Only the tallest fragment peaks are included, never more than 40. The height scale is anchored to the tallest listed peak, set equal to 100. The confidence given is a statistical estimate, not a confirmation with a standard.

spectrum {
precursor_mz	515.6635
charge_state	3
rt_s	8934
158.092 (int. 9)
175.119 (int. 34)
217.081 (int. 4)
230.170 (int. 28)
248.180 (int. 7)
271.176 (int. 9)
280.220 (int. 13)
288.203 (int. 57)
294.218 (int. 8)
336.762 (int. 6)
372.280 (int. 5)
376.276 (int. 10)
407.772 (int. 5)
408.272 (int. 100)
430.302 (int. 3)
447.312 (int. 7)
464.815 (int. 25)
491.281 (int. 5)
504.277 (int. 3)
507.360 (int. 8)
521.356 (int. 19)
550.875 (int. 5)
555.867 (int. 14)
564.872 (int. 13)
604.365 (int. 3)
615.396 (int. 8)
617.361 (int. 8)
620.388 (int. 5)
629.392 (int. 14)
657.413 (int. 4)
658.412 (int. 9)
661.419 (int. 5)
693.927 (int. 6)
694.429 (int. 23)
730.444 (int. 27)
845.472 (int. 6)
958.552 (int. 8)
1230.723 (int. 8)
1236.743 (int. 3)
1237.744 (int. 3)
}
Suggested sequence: (+229.16)-K(+229.16)LDLISELR
Posterior probability: 99%
PTMs: a TMT 6/10/11-plex tag on the N-terminus and a TMT 6/10/11-plex tag on K1; Chemical formula: C64[13C]8H127N15[15N]2O19; Calculated monoisotopic mass: 1543.9703 Da; Mass error: -1.1 ppm; Intensity explained: 73%; Backbone bonds with an ion: 8 of 8; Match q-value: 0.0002; Order not shown by the fragments: none
Annotated peaks: {"158.092": "y(1)-NH3", "175.119": "y(1)", "217.081": "internal-SE", "230.170": "tag ion", "271.176": "y(2)-NH3", "288.203": "y(2)", "294.218": "b(1)^2+", "408.272": "b(3)^2+", "464.815": "b(4)^2+", "504.277": "y(4)", "521.356": "b(5)^2+", "555.867": "b(6)-H2O^2+", "564.872": "b(6)^2+", "617.361": "y(5)", "620.388": "b(7)-H2O^2+", "629.392": "b(7)^2+", "730.444": "y(6)", "845.472": "y(7)", "958.552": "y(8)"}

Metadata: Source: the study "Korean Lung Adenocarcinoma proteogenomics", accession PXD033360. Sample origin: Homo sapiens. The sample: material: lung tissue; clinical group: never-smoker lung adenocarcinoma without EGFR or ALK alteration; extract: tryptic peptides, high-pH reversed-phase fraction, global proteome; fraction: 19. Proteins were subjected to digestion with trypsin. The spectra come from Q Exactive, and fragmentation was by HCD.